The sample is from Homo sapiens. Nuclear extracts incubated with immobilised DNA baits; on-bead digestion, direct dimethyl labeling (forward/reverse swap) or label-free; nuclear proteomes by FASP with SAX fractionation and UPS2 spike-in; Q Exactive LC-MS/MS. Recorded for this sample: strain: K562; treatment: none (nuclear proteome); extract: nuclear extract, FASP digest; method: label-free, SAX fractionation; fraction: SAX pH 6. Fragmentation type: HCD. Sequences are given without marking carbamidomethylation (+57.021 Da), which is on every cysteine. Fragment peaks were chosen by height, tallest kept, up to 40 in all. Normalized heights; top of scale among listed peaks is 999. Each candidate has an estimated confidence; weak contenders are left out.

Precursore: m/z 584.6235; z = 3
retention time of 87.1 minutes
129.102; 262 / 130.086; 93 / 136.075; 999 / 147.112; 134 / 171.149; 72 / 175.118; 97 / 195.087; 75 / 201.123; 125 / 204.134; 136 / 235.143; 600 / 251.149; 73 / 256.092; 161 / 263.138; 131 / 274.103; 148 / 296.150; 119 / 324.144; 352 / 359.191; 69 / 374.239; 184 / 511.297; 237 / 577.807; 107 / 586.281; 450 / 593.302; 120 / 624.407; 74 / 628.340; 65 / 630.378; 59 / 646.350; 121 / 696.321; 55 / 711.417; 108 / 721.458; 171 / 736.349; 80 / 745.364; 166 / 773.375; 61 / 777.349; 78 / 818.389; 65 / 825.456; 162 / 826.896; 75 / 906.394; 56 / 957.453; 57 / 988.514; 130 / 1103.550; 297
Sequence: VYGTDIDYNTVHGLGK
P(correct): 0.99
Not ruled out: n/a
Calculated mass: 1750.8526 Da
Mass error: -2.2 ppm
Intensity explained: 65%
Protein: tRNA (guanine(10)-N(2))-methyltransferase TRMT11 (TRMT11, Q7Z4G4)
Residues: 240-255
Precursor neutral mass: 1750.849 Da
Order not fixed by the main ion series: G3-I6, T10-V11, G13-L14
Explained peaks:
y1-H2O 129.102
y1-NH3 130.086
Imm-Y 136.075
y1 147.112
internal-HG 195.087
internal-TV 201.123
y2 204.134
a2 235.143
internal-GTD-H2O 256.092
b2 263.138
internal-GTD 274.103
y4 374.239
y5 511.297
y7 711.417
y14(2+) 745.364
y15-NH3(2+) 818.389
y8 825.456
y15(2+) 826.896
y9 988.514
y10 1103.550